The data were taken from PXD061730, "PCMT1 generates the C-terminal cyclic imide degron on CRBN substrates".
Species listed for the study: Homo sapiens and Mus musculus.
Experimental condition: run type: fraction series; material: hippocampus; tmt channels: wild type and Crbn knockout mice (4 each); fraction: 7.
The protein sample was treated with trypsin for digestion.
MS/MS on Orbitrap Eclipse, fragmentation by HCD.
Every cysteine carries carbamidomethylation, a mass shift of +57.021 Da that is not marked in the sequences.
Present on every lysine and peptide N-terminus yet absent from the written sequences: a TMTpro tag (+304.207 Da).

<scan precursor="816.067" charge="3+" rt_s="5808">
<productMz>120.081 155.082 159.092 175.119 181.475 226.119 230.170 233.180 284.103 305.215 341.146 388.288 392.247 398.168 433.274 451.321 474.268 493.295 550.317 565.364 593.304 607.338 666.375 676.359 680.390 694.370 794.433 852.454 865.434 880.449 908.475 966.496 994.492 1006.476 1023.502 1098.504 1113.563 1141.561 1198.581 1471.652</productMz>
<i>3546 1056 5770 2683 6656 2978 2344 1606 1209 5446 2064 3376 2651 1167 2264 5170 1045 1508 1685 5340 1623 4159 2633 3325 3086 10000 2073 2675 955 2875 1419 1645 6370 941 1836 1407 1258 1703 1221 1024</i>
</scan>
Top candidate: STGGSWNFGPQDNNDNK
Conf.: 0.99
Chemical formula: C92[13C]14H158N26[15N]4O36 | Calculated mass: 2445.1806 Da | Bond coverage: 15 of 16 | Source protein: Trinucleotide repeat-containing gene 6B protein (Tnrc6b, Q8BKI2) | Precursor neutral mass: 2445.179 Da | Order not fixed by the main ion series: P10-Q11
Ions assigned:
| m/z | ion |
|---|---|
| 694.370 | b5 |
| 994.492 | b7 |
| 159.092 | imm. W |
| 305.215 | intact tag |
| 565.364 | y2 |
| 451.321 | y1 |
| 607.338 | b4 |
| 120.081 | imm. F |
| 676.359 | b5-H2O |
| 680.390 | y3 |
| 226.119 | internal-PQ |
| 880.449 | b6 |
| 852.454 | a6 |
| 392.247 | b1 |
| 666.375 | a5 |
| 794.433 | y4 |
| 341.146 | internal-PQD |
| 1023.502 | y6 |
| 1141.561 | b8 |
| 550.317 | b3 |
| 966.496 | a7 |
| 493.295 | b2 |
| 908.475 | y5 |
| 1113.563 | a8 |
| 1198.581 | b9 |
| 398.168 | internal-GPQD |
| 155.082 | internal-GP |
| 1006.476 | y6-NH3 |